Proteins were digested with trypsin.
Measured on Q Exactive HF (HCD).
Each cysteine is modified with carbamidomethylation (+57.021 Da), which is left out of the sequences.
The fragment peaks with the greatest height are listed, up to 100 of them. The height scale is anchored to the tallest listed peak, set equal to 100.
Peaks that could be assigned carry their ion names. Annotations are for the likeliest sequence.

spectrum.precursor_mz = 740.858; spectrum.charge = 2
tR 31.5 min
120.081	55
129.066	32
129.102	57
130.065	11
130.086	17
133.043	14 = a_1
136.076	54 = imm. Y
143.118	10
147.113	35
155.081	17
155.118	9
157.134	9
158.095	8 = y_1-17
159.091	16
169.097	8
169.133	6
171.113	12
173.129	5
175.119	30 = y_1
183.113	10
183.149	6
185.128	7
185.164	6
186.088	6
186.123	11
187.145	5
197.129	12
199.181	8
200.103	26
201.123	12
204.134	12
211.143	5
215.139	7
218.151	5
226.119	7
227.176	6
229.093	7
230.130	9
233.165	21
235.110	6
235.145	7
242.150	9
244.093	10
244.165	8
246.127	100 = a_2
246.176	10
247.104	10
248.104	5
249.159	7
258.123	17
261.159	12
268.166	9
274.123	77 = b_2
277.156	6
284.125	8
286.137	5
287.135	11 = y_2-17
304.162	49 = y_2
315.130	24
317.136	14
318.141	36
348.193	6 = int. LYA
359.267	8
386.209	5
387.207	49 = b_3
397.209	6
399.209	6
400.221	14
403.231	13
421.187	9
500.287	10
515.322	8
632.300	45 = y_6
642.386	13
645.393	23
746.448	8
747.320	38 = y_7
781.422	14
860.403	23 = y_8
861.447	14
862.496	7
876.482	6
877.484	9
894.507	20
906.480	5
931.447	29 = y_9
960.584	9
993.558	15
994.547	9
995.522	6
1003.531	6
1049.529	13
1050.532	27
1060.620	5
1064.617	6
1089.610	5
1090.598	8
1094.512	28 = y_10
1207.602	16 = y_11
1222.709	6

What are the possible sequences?
CLLYAIN[+0.9840]GGVDER
Confidence in the match: 0.99
Other candidates: n/a

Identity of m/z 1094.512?
Identity of m/z 1094.512: y_10 - the last 10 residues (YAINGGVDER), charge 1+.